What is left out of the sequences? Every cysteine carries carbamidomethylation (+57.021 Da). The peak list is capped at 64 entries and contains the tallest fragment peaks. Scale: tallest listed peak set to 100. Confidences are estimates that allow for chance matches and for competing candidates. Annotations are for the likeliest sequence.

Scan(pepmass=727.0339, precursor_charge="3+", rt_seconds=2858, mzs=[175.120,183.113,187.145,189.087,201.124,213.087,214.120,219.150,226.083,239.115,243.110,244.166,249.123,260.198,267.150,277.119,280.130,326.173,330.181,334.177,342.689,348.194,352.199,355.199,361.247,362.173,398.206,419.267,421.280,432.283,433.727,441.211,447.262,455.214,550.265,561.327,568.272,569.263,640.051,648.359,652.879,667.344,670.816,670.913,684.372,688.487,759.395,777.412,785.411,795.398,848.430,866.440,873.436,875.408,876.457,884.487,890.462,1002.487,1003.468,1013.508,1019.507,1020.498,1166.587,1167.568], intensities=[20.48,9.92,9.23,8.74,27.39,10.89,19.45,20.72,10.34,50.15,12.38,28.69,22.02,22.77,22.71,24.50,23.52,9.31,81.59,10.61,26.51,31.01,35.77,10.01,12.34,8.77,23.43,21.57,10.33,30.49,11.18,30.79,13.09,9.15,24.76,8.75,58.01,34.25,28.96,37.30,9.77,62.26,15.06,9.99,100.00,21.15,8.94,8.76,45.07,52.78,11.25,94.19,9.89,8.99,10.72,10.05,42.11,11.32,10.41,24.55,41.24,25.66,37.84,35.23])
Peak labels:
  260.198 y2+ +LK
  361.247 y3+ +T
  432.283 y4+ +A
  561.327 y5+ +E
  648.359 y6+ +S
  890.462 y8+ +NQ
  1019.507 y9+ +E
  1166.587 y10+ +F
  239.115 b2+ +TH
  352.199 b3+ +L
  568.272 b5+ +SE
  667.344 b6+ +V
  334.177 b6++
  795.398 b7+ +Q
  398.206 b7++
  866.440 b8+ +A
  433.727 b8++
  1013.508 b9+ +F
  759.395 y7-NH3+
  873.436 y8-NH3+
  1002.487 y9-NH3+
  550.265 b5-H2O+
  848.430 b8-H2O+
  183.113 int. LS-H2O
  201.124 int. LS
  243.110 int. NQ
  249.123 int. FE-CO
  277.119 int. FE
Proposed peptides:
* THLSEVQAFFENQSEATLK	99%
Modifications: none; Cleavages seen: 14 of 18; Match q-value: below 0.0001; From protein: Leucyl-cystinyl aminopeptidase (Lnpep, Q8C129); Location: 978-996; Observed mass: 2178.080 Da

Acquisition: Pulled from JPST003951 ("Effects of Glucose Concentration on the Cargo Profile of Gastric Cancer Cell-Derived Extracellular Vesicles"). Sample source (organism): Mus musculus. Recorded for this sample: strain: GAN-KP gastric cancer cells; material: extracellular vesicles from conditioned medium. Digestion: trypsin. Run on Q Exactive.